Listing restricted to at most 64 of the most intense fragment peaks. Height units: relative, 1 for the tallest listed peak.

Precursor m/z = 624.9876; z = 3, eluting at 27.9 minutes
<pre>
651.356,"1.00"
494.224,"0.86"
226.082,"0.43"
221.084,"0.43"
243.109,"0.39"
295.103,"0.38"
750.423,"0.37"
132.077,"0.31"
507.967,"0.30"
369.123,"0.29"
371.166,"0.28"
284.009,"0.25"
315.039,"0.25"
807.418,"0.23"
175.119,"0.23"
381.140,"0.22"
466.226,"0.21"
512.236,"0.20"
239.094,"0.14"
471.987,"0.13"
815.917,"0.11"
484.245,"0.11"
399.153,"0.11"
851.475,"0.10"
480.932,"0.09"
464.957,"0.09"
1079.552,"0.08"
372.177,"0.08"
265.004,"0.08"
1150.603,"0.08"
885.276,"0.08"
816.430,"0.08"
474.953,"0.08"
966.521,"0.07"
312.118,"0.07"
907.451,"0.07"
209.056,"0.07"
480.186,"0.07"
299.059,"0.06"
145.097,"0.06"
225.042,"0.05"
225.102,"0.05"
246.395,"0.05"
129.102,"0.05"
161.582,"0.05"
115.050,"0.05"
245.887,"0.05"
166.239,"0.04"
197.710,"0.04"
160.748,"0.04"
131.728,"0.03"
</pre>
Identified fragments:
* 175.119 = y1 +R
* 651.356 = y5
* 750.423 = y6 +V
* 851.475 = y7 +T
* 1079.552 = y9 +NN
* 1150.603 = y10 +A
* 243.109 = b2 +NQ
* 371.166 = b3 +Q
* 484.245 = b4 +I
* 907.451 = b8
* 225.102 = b2-H2O
* 226.082 = b2-NH3
Peptide: NQQITHANNTVSNFKR at M+1 [probable, 90%]
Chemical formula: C78H126N28O26; Monoisotopic mass: 1870.9398 Da; Intensity explained: 35%; Backbone bonds with an ion: 10 of 15; Protein: Heat shock protein 105 kDa (HSPH1, Q92598); Organism: Homo sapiens; Precursor neutral mass: 1871.941 Da (M+1 peak); Order not fixed by the main ion series: N1-Q2, T5-H6, S12-K15

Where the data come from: In terms of species, the sample is from Homo sapiens. Digestion of the proteins employed trypsin. For these spectra the fragmentation method was HCD.